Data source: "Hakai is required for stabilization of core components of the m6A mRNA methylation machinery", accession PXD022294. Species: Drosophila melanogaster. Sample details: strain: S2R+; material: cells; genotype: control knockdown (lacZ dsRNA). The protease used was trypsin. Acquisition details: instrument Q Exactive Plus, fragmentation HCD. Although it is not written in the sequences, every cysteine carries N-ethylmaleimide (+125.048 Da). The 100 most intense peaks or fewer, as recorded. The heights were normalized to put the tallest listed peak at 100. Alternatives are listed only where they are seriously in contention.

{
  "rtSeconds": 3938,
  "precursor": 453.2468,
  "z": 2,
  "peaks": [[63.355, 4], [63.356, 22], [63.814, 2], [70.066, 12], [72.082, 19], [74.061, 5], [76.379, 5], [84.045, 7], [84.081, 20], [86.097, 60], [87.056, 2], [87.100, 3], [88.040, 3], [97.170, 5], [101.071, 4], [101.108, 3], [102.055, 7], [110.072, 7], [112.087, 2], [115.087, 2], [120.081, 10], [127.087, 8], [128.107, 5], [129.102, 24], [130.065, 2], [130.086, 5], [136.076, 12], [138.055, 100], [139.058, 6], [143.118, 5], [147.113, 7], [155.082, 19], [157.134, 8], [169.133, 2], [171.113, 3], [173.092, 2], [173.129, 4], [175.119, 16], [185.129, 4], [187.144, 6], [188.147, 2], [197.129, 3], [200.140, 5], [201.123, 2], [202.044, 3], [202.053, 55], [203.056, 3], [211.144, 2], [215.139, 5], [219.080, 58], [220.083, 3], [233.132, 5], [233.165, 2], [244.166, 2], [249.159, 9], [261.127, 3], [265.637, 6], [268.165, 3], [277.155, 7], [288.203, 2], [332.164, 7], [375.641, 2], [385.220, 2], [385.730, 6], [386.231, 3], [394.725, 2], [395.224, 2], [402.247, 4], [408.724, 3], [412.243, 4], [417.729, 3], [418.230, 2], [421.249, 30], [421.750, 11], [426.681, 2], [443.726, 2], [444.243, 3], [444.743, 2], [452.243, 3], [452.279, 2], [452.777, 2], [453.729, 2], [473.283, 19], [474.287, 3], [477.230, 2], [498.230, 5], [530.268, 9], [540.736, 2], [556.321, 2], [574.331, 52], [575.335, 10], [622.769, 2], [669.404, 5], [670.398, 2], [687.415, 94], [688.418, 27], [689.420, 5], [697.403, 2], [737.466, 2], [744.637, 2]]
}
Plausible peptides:
1) AM(+15.99)LTANLR	almost certain
Elemental formula: C37H68N12O12S
Monoisotopic mass: 904.4800 Da
Mass error: -1.1 ppm
Cleavages seen: 7 of 7
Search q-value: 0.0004
Organism: Drosophila melanogaster
Measured neutral mass: 904.479 Da
Explained peaks: y1+ at 175.119 | y2+ at 288.203 | y3+ at 402.247 | y4+ at 473.283 | y5+ at 574.331 | y6+ at 687.415 | y7++ at 417.729 | b2+ at 219.080 | b3+ at 332.164 | y3-NH3+ at 385.220 | y5-H2O+ at 556.321 | y6-H2O+ at 669.404 | y7-CH4SO++ at 385.730 | y7-H2O++ at 408.724 | b2-CH4SO+ at 155.082 | b3-CH4SO+ at 268.165 | precursor-CH4SO++ at 421.249 | precursor-H2O++ at 444.243 | Imm-T at 74.061 | Imm-L/I at 86.097 | Imm-N at 87.056 | Imm-R-NH3 at 112.087 | Imm-L/I isotope at 87.100 | b2+ isotope at 220.083 | y7-CH4SO++ isotope at 386.231 | y7++ isotope at 418.230 | precursor-CH4SO++ isotope at 421.750 | precursor-H2O++ isotope at 444.743 | y4+ isotope at 474.287 | y5+ isotope at 575.335 | y6+ isotope at 688.418 | y6+ 2nd isotope at 689.420